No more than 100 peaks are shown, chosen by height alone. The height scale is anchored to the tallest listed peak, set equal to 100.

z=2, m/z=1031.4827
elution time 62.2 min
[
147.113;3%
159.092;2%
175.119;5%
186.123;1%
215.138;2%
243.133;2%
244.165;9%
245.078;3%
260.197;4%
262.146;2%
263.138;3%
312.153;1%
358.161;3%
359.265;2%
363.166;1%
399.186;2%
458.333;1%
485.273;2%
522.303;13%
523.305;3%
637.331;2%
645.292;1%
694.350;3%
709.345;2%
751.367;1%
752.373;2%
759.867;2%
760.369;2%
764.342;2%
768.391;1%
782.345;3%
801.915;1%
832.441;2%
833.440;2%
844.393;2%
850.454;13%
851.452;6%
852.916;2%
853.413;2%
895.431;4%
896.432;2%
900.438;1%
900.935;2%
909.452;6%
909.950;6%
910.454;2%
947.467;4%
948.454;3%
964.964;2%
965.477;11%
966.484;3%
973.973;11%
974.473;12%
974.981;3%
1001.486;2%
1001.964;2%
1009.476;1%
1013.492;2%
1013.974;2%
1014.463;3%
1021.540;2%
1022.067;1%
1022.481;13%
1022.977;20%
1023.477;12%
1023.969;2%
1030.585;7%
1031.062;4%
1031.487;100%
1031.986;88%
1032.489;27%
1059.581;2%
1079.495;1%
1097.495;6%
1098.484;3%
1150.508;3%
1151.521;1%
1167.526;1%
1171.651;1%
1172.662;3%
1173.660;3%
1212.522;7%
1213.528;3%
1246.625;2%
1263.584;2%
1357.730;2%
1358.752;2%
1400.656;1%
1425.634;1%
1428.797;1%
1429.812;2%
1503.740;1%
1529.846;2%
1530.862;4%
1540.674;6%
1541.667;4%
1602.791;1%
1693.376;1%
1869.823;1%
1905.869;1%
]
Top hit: DEIWTHISDDGRDFISR
Probability: 99%
Modified residues: none
Chemical formula: C89H132N26O31
Precursor error: -2.1 ppm
Backbone bonds with an ion: 13 of 16
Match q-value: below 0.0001
Protein match: Protein Obscurin (Obsc, A8DYP0)
Position in protein: 3403-3419
Measured neutral mass: 2060.951 Da
Residues the ladder does not order: S8-D9, G11-R12, F14-I15
Labelled peaks: 175.119 y1 | 262.146 y2 | 522.303 y4 | 637.331 y5 | 850.454 y7 | 965.477 y8 | 1167.526 y10 | 709.345 y12++ | 759.867 y13++ | 852.916 y14++ | 909.452 y15++ | 973.973 y16++ | 245.078 b2 | 358.161 b3 | 645.292 b5 | 782.345 b6 | 895.431 b7 | 1097.495 b9 | 1212.522 b10 | 1425.634 b12 | 1540.674 b13 | 832.441 y7-H2O | 833.440 y7-NH3 | 947.467 y8-H2O | 948.454 y8-NH3 | 1150.508 y10-NH3 | 1263.584 y11-NH3 | 1400.656 y12-NH3 | 751.367 y13-NH3++ | 844.393 y14-NH3++ | 900.438 y15-H2O++ | 964.964 y16-H2O++ | 764.342 b6-H2O | 1079.495 b9-H2O | 1869.823 b16-H2O | 1022.481 parent-H2O++ | 1022.977 parent-NH3++ | 1031.487 parent++ | 215.138 int(EI-CO) | 243.133 int(EI) | 159.092 imm(W) | 523.305 y4 isotope | 760.369 y13++ isotope | 851.452 y7 isotope | 853.413 y14++ isotope | 896.432 b7 isotope | 900.935 y15-H2O++ isotope | 909.950 y15++ isotope | 910.454 y15++ 2nd isotope | 966.484 y8 isotope | 974.473 y16++ isotope | 974.981 y16++ 2nd isotope | 1023.477 parent-NH3++ isotope | 1031.986 parent++ isotope | 1032.489 parent++ 2nd isotope | 1151.521 y10-NH3 isotope | 1213.528 b10 isotope | 1541.667 b13 isotope

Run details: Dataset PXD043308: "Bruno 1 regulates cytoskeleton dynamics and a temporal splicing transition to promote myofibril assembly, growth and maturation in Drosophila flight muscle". In terms of species, the sample is from Drosophila melanogaster. Conditions of this sample: material: flight muscle. enzyme=trypsin. Instrument: Q Exactive HF, HCD.